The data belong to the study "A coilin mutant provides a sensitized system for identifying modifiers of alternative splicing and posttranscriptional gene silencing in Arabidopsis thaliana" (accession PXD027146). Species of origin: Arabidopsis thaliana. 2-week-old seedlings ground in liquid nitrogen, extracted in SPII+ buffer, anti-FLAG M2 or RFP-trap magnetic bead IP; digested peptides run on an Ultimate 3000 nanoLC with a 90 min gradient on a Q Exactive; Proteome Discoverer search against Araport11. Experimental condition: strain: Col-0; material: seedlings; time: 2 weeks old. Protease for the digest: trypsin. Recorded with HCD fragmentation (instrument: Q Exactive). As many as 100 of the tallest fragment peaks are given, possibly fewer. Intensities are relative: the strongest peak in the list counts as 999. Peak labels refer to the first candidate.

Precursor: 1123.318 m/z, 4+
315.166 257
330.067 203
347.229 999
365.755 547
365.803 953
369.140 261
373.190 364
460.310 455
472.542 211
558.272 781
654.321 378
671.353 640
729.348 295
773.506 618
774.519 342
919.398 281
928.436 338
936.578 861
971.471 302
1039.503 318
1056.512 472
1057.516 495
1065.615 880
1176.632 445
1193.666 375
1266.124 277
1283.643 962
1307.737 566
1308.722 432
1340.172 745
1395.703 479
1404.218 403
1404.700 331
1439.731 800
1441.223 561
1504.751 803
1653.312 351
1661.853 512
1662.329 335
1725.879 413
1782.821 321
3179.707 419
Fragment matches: 347.229 y3 +SIK, 460.310 y4 +L, 773.506 y7 +SLL, 936.578 y8 +Y, 1065.615 y9 +E, 1193.666 y10 +Q, 1307.737 y11 +N, 1283.643 y21 2+, 1340.172 y22 2+ +I, 1404.218 y23 2+ +Q, 1439.731 y24 2+ +A, 558.272 b5, 671.353 b6 +I, 1056.512 b9 +QEQ, 1176.632 y10-NH3, 1395.703 y23-NH3 2+, 654.321 b6-NH3, 1039.503 b9-NH3, 315.166 internal ISN, 373.190 internal LQM, 1057.516 b9 isotope
Proposed peptide: GQLQMIQEQISNLEAQITDVRQEIEC(+57.02)QNQEYSLLLSIK
Confidence: 90%
Runners-up: -
Modifications: carbamidomethylation on C26 | Calculated mass: 4489.2469 Da | Explained intensity: 59% | Bond coverage: 14 of 37 | From protein: Keratin, type I cytoskeletal 9 (KRT9, P35527) | Location: 407-444